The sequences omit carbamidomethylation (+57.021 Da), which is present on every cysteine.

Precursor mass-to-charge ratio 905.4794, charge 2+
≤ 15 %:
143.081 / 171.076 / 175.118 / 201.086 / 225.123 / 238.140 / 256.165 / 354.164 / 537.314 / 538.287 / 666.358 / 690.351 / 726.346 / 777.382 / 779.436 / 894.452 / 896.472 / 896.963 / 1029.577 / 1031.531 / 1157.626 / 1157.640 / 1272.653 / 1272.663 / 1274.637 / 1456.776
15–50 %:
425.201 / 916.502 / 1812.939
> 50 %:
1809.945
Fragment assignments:
- y1, 175.118
- y4, 537.314
- y5, 666.358
- y6, 779.436
- y7, 916.502
- y8, 1029.577
- y9, 1157.640
- y10, 1272.663
- y12, 1456.776
- b2, 225.123
- b3, 354.164
- b4, 425.201
- b5, 538.287
- b8, 894.452
- prec-H2O 2+, 896.472
- prec-NH3 2+, 896.963
- prec, 1809.945
Interpretation: [Gln->pyro-Glu]-QLEAIDQLHLEYAKR, probability 0.99
Modified residues: cyclisation to pyroglutamate on the N-terminus
Formula: C81H128N22O25
Calculated mass: 1808.9421 Da
Error: +1.2 ppm
Explained intensity: 75%
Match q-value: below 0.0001
Species: Homo sapiens
Precursor neutral mass: 1808.944 Da
Residues the ladder does not order: Q1-L2, Y12-K14

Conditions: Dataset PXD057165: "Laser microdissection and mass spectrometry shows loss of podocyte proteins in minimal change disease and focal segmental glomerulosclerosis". The analysed material came from Homo sapiens. The sample: material: kidney glomeruli (laser-microdissected, FFPE biopsy); clinical group: membranous nephropathy. Enzyme: trypsin. Data acquired on Q Exactive.